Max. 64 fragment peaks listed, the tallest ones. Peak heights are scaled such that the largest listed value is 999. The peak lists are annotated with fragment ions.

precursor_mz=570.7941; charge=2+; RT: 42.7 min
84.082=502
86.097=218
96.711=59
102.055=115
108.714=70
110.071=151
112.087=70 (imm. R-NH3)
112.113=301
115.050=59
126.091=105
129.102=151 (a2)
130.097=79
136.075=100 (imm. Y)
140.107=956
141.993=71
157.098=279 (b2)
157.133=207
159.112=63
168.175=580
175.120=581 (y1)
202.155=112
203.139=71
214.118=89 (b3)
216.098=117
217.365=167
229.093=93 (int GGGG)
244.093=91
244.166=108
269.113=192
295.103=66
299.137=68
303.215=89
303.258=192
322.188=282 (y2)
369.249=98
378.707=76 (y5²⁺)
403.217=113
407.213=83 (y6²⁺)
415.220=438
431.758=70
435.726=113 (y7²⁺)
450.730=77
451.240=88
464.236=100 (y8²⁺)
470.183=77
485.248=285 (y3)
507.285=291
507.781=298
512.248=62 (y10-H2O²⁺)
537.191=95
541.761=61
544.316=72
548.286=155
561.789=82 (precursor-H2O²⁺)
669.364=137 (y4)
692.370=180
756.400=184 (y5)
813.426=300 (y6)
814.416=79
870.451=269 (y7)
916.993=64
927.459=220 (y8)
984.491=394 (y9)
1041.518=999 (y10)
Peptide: VGGGGGSK[+56.0262]YFR (confidence 90%)
Modifications: propionylation on K8; Molecular formula: C51H77N15O15; Theoretical neutral mass: 1139.5724 Da; Mass error: +1.1 ppm; Matched intensity: 41%; Backbone bonds with an ion: 10 of 10; Protein: AP-1 complex-associated regulatory protein (AP1AR, Q63HQ0); Neutral mass: 1139.574 Da; Residues the ladder does not order: none

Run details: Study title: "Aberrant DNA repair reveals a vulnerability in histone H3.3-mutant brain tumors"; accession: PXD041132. Sample from Homo sapiens. Digested with trypsin. MS instrument: Q Exactive HF | fragmentation: HCD.